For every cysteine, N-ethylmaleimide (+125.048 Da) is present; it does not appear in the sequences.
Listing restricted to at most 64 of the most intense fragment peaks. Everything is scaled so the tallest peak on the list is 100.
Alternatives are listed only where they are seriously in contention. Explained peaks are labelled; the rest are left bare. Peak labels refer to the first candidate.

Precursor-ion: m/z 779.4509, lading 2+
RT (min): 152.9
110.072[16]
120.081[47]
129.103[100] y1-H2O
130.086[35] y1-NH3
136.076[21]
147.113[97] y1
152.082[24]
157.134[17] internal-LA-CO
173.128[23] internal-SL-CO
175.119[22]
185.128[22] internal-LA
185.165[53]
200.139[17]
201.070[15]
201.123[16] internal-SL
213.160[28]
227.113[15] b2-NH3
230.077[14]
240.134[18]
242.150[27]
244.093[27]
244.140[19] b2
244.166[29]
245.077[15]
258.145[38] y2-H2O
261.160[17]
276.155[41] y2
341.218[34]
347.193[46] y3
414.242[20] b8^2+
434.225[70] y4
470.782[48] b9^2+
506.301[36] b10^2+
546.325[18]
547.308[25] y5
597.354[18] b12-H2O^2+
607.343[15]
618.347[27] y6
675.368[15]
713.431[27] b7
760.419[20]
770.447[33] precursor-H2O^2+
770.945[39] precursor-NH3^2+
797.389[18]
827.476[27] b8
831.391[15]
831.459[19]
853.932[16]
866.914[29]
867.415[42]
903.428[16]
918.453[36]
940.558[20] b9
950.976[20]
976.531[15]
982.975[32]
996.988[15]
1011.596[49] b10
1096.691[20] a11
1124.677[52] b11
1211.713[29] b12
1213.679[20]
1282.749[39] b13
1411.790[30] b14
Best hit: SRGSLLVNLALSAEK (99%)
Precursor mass error: -0.9 ppm | Protein match: Protein unc-13 homolog 4B (stac, Q9VBY8) | Protein positions: 325-339 | Organism: Drosophila melanogaster | Observed mass: 1556.887 Da | Stretches of unproven order: S1-R2, G3-V7
Likely also present: VLQFIAACSGNQTTVEGVKDK/3 at m/z 778.40, with b2 213.160, b3 341.218, y5 546.325, y6 675.368, y9 976.531

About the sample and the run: Organism: Drosophila melanogaster. Recorded for this sample: strain: S2R+; material: cells; genotype: control knockdown (lacZ dsRNA). The protein sample was treated with trypsin for digestion. Instrument = Q Exactive Plus; fragmentation = HCD.